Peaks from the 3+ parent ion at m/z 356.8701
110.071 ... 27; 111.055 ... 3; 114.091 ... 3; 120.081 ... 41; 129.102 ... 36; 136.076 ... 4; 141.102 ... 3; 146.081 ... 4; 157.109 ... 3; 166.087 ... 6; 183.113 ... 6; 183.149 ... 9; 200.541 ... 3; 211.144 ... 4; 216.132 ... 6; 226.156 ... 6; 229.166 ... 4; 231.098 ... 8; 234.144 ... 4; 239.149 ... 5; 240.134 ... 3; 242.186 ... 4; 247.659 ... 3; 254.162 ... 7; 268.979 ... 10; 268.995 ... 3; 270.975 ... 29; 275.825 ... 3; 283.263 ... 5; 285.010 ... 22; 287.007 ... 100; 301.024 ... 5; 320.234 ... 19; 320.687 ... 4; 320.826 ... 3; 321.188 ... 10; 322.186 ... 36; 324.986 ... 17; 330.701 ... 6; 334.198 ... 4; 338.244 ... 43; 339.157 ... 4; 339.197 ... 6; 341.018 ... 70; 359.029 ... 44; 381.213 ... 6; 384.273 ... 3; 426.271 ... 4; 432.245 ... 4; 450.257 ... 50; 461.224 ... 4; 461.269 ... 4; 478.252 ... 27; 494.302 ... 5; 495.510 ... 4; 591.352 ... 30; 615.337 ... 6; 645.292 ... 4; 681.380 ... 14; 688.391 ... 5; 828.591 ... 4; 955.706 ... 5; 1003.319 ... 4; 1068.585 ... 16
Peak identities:
166.087 y1
381.213 y3
494.302 y4
591.352 y5
254.162 b2
478.252 b4
688.391 b6
461.224 b4-NH3
450.257 a4
110.071 immonium H
120.081 immonium F
ID: RPSHPLKSF [confident]
Formula: C49H77N15O12
Monoisotopic mass: 1067.5876 Da
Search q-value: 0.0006
From protein: Neogenin (NEO1, Q92859)
Position in protein: 1354-1362
Protein's organism: Homo sapiens
Observed mass: 1067.588 Da
Order taken from the database: R1-P2, S3-H4, K7-S8

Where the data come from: Species: Homo sapiens. The sample: material: primary tumor tissue (colon); clinical group: mucinous adenocarcinoma; extract: HLA class I peptides (W6/32 immunoprecipitation). Enzyme field: none; sample not digested. The data come from Orbitrap Ascend.